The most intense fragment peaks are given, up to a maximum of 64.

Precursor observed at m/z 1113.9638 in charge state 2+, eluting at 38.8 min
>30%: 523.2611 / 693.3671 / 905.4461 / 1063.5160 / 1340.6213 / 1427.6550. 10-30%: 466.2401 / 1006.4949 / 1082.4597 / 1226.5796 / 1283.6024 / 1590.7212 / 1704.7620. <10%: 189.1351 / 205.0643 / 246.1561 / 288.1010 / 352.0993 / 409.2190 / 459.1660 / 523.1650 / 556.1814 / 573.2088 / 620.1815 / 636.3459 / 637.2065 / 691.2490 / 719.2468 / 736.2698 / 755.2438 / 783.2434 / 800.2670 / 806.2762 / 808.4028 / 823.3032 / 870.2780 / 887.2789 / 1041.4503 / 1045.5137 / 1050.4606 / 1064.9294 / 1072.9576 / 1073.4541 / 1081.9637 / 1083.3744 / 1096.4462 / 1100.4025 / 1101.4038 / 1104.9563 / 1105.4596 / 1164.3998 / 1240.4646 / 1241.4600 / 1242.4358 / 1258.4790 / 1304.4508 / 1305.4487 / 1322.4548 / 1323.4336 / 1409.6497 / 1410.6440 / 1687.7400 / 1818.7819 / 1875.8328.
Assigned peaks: 189.14: y(1)+; 205.06: b(2)+; 246.16: y(2)+; 288.10: b(3)-CH4SO+; 352.10: b(3)+; 409.22: y(3)+; 459.17: b(5)-CH4SO+; 466.24: y(4)+; 523.17: b(5)+; 523.26: y(5)+; 573.21: b(6)-CH4SO+; 620.18: b(6)-NH3+; 636.35: y(6)+; 637.21: b(6)+; 693.37: y(7)+; 736.27: b(7)-CH4SO+; 783.24: b(7)-NH3+; 800.27: b(7)+; 823.30: b(8)-CH4SO+; 870.28: b(8)-NH3+; 905.45: y(9)+; 1006.49: y(10)+; 1045.51: y(11)-H2O+; 1063.52: y(11)+; 1081.96: parent-CH4SO++; 1082.46: parent-CH4SO++ isotope; 1100.40: b(11)-CH4SO+; 1101.40: b(11)-CH4SO+ isotope; 1104.96: parent-H2O++; 1164.40: b(11)+; 1226.58: y(12)+; 1258.48: b(13)-CH4SO+; 1283.60: y(13)+; 1305.45: b(13)-NH3+; 1340.62: y(14)+; 1409.65: y(15)-H2O+; 1410.64: y(15)-H2O+ isotope; 1427.66: y(15)+; 1590.72: y(16)+; 1687.74: y(17)-NH3+; 1704.76: y(17)+; 1875.83: y(19)+
Shortlist:
1. M(ox)GM(ox)GNNYSGGYGTPDGLGGYGR(me) (confidence 0.99)
Mods: oxidation on M1, oxidation on M3 and methylation on R22
Elemental formula: C92H135N27O34S2
Calculated mass: 2225.9106 Da
Precursor mass error: +1.1 ppm
Matched intensity: 86%
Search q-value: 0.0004
Species: Homo sapiens
Measured neutral mass: 2225.913 Da

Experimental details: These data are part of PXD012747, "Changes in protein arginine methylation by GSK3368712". The sample comes from Homo sapiens. Proteins were cut into peptides with trypsin. The experiment used HCD for fragmentation.